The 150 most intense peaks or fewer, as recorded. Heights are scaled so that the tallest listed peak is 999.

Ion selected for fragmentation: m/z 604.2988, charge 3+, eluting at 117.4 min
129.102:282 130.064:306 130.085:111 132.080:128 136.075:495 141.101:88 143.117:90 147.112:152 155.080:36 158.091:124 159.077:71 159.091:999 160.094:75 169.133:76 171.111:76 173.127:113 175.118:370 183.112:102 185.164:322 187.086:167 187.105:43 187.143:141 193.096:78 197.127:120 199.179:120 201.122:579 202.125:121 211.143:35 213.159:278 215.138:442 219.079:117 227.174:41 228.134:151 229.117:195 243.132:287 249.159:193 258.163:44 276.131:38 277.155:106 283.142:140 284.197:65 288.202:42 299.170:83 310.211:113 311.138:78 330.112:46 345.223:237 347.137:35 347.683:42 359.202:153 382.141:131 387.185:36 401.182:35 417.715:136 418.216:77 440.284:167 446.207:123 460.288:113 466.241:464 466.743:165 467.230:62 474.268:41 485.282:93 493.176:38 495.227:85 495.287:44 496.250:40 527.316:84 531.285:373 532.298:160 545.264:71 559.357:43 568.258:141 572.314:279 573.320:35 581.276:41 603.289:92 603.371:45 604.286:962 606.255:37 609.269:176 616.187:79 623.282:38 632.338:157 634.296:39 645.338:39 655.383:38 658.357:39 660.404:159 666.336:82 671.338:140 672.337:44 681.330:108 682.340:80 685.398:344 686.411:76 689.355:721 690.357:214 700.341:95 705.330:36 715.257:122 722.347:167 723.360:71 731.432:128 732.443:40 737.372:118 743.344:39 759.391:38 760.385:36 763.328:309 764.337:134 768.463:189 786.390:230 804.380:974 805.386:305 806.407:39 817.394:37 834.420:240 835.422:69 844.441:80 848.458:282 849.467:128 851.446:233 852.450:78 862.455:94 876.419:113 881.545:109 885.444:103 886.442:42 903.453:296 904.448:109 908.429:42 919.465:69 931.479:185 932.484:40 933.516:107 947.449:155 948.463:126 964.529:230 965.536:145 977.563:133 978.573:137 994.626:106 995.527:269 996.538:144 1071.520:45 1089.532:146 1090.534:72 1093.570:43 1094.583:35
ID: VQAM(ox)YIWVDGTGEGLR (0.99)
Molecular formula: C80H123N21O25S; Calculated monoisotopic mass: 1809.8720 Da; Precursor mass error: +1.4 ppm; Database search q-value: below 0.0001; Stretches of unproven order: V1-Q2
Peaks accounted for: 175.118 y1 | 288.202 y2 | 345.223 y3 | 474.268 y4 | 531.285 y5 | 632.338 y6 | 689.355 y7 | 804.380 y8 | 903.453 y9 | 1089.532 y10 | 545.264 y10++ | 228.134 b2 | 299.170 b3 | 446.207 b4 | 609.269 b5 | 722.347 b6 | 908.429 b7 | 158.091 y1-NH3 | 671.338 y7-H2O | 885.444 y9-H2O | 1071.520 y10-H2O | 658.357 b6-CH4SO | 705.330 b6-NH3 | 581.276 a5 | 347.137 internal-QAM(ox) | 382.141 internal-AM(ox)Y | 401.182 internal-WVD | 495.227 internal-AM(ox)YI | 136.075 immonium Y | 159.091 immonium W | 160.094 immonium W isotope | 672.337 y7-H2O isotope | 690.357 y7 isotope | 805.386 y8 isotope | 886.442 y9-H2O isotope | 1090.534 y10 isotope

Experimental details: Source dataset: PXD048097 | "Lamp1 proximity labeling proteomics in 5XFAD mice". Source organism: Mus musculus. Recorded for this sample: treatment: proximity labeling with Lamp1 bait. The enzyme used for digestion was trypsin. MS2 spectra: HCD, acquired on Q Exactive.